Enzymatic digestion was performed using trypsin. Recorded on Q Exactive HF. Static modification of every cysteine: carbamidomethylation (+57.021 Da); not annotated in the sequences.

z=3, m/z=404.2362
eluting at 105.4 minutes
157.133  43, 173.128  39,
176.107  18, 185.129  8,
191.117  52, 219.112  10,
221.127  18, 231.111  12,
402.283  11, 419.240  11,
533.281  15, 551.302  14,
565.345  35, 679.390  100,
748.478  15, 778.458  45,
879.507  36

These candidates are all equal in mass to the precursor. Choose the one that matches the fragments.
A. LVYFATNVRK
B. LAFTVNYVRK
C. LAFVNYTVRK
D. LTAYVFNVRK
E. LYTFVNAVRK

The answer is LAFTVNYVRK, option B. A count of matched b and y ions gives 1 for A, 6 for B, 3 for C, 1 for D and 1 for E.

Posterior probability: 0.99
What each peak is:
| m/z | ion |
|---|---|
| 402.28 | y3+ |
| 565.35 | y4+ |
| 679.39 | y5+ |
| 778.46 | y6+ |
| 879.51 | y7+ |
| 185.13 | b2+ |
| 157.13 | a2+ |
| 191.12 | internal-AF-CO |
| 219.11 | internal-AF |
| 419.24 | internal-YVR |
| 533.28 | internal-NYVR |